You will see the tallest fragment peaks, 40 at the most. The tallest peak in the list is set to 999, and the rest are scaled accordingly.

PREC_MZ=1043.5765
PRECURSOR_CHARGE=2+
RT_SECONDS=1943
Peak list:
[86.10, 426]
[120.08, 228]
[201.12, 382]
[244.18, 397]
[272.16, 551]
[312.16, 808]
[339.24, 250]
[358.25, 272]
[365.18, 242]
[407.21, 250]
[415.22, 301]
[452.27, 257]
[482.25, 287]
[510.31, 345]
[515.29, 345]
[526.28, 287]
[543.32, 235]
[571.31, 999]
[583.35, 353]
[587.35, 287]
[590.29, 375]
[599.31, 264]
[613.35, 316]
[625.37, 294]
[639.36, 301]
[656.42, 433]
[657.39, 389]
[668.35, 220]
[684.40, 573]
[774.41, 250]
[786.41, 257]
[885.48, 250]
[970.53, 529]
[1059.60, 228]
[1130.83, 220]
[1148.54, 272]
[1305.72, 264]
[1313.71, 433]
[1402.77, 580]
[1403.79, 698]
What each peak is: immonium L/I (86.10), immonium F (120.08), a(3) (272.16), PVANK internal (510.31), a(6) (543.32), b(6) (571.31), b(7) (684.40), y(7)-18 (774.41), y(17)-17(2+) (885.48), y(10) (1059.60), y(12) (1305.72), y(13) (1402.77), y(13) isotope (1403.79)
Best match: IADITGLPFVPVANKFEALA (60%)
Precursor neutral mass: 2085.138 Da

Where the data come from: Sample origin: Apis mellifera. The sample: material: sperm; time: adult male, 2-3 weeks after emergence; method: MudPIT, strong cation exchange then C18, Agilent QTOF. Peptides were generated by digestion with trypsin.